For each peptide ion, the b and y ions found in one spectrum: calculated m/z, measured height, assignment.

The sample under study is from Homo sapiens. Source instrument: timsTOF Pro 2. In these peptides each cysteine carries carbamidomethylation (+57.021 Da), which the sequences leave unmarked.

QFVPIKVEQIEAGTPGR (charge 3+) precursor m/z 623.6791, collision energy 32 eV
276.134, 199 [b2];
329.193, 716 [y3];
375.203, 283 [b3];
430.241, 144 [y4];
487.262, 885 [y5];
529.267, 241 [y10^2+];
535.306, 241 [b9^2+];
558.299, 981 [y6];
578.801, 349 [y11^2+];
585.340, 132 [b5];
642.849, 788 [y12^2+];
687.342, 999 [y7];
699.391, 223 [y13^2+];
747.917, 578 [y14^2+];
797.452, 367 [y15^2+];
800.426, 873 [y8];
812.503, 289 [b7];
870.986, 385 [y16^2+];
928.485, 385 [y9];
941.545, 162 [b8];
1057.527, 505 [y10];
1069.604, 271 [b9];
1156.596, 415 [y11];
1182.688, 229 [b10];
1284.691, 403 [y12];
1397.775, 247 [y13];
1494.828, 150 [y14]

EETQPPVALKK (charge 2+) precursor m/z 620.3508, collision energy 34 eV
275.208, 88 [y2];
388.292, 184 [y3];
459.329, 280 [y4];
488.199, 342 [b4];
585.251, 263 [b5];
655.450, 701 [y6];
752.503, 999 [y7];
880.561, 96 [y8];
981.609, 88 [y9]

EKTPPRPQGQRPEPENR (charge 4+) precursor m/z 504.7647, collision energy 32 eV
289.162, 999 [y2];
515.257, 619 [y4];
541.771, 718 [y9^2+];
553.298, 703 [b5];
605.800, 844 [y10^2+];
654.326, 183 [y11^2+];
741.353, 478 [y6];
806.452, 141 [b7]

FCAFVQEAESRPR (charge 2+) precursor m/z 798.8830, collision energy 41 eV
272.172, 999 [y2];
308.106, 489 [b2];
379.143, 387 [b3];
515.305, 560 [y4];
526.212, 479 [b4];
625.280, 612 [b5];
644.347, 387 [y5];
715.385, 112 [y6];
844.427, 479 [y7];
882.381, 520 [b7];
972.486, 469 [y8];
1071.554, 245 [y9];
1218.623, 255 [y10];
1289.660, 224 [y11];
1325.594, 102 [b11];
1449.690, 336 [y12]

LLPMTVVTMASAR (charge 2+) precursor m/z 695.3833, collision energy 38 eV
324.228, 208 [b3];
404.225, 674 [y4];
535.266, 175 [y5];
636.313, 999 [y6];
735.382, 225 [y7];
834.450, 450 [y8];
935.498, 308 [y9];
1066.538, 425 [y10];
1163.591, 283 [y11]

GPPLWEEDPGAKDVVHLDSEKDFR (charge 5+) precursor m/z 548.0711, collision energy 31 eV
322.187, 460 [y2];
391.196, 839 [y6^2+];
448.709, 599 [y7^2+];
551.298, 100 [b5];
565.309, 260 [y4];
573.781, 210 [y9^2+];
680.340, 300 [b6];
694.352, 260 [y5];
781.384, 460 [y6];
896.411, 350 [y7];
906.966, 999 [y16^2+];
1146.554, 120 [y9];
1150.563, 260 [b21^2+];
1245.622, 120 [y10]

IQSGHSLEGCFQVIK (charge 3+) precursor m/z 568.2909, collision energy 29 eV
242.150, 511 [b2];
329.182, 279 [b3];
359.265, 593 [y3];
487.324, 337 [y4];
523.262, 302 [b5];
535.240, 488 [b10^2+];
610.294, 465 [b6];
659.335, 395 [y11^2+];
687.845, 325 [y12^2+];
722.338, 302 [b13^2+];
731.361, 999 [y13^2+];
794.423, 290 [y6];
851.444, 558 [y7];
909.442, 116 [b9];
980.487, 349 [y8];
1093.571, 337 [y9];
1180.603, 523 [y10]

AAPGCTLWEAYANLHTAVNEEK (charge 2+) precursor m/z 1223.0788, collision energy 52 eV
519.241, 453 [y4];
558.234, 156 [b6];
618.309, 749 [y5];
671.318, 406 [b7];
689.346, 937 [y6];
790.394, 421 [y7];
857.397, 780 [b8];
927.453, 437 [y8];
986.440, 890 [b9];
1040.537, 999 [y9];
1057.477, 187 [b10];
1154.580, 843 [y10];
1220.541, 172 [b11];
1225.617, 952 [y11];
1291.578, 172 [b12];
1388.680, 187 [y12];
1459.718, 687 [y13];
1518.705, 406 [b14];
1588.760, 531 [y14]

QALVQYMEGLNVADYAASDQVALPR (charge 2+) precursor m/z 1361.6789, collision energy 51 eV
272.172, 999 [y2];
385.256, 413 [y3];
412.255, 344 [b4];
456.293, 982 [y4];
540.314, 379 [b5];
683.420, 689 [y6];
703.377, 947 [b6];
798.447, 224 [y7];
885.479, 792 [y8];
956.516, 810 [y9];
963.460, 207 [b8];
1027.553, 207 [y10];
1133.566, 190 [b10];
1190.616, 224 [y11];
1305.643, 672 [y12];
1346.677, 465 [b12];
1376.680, 190 [y13];
1417.714, 172 [b13];
1475.749, 172 [y14];
1589.792, 413 [y15];
1695.805, 190 [b15]

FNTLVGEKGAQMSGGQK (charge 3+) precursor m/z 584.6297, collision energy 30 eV
389.214, 999 [y4];
476.250, 759 [b4];
496.253, 186 [y10^2+];
573.301, 759 [b11^2+];
682.337, 133 [b13^2+];
735.345, 746 [y7];
991.499, 679 [y10]

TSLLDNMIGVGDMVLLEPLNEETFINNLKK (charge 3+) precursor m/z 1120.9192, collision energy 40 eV
302.171, 389 [b3];
415.255, 153 [b4];
530.282, 402 [b5];
644.325, 305 [b6];
775.365, 583 [b7];
780.425, 958 [y13^2+];
844.946, 624 [y14^2+];
888.450, 416 [b8];
1044.539, 139 [b10];
1101.561, 541 [b11];
1130.598, 166 [y19^2+];
1159.109, 569 [y20^2+];
1208.643, 999 [y21^2+];
1237.154, 347 [y22^2+];
1293.696, 402 [y23^2+];
1347.628, 680 [b13];
1359.216, 763 [y24^2+];
1416.238, 444 [y25^2+];
1446.697, 139 [b14];
1473.751, 153 [y26^2+];
1530.293, 791 [y27^2+];
1559.843, 389 [y13]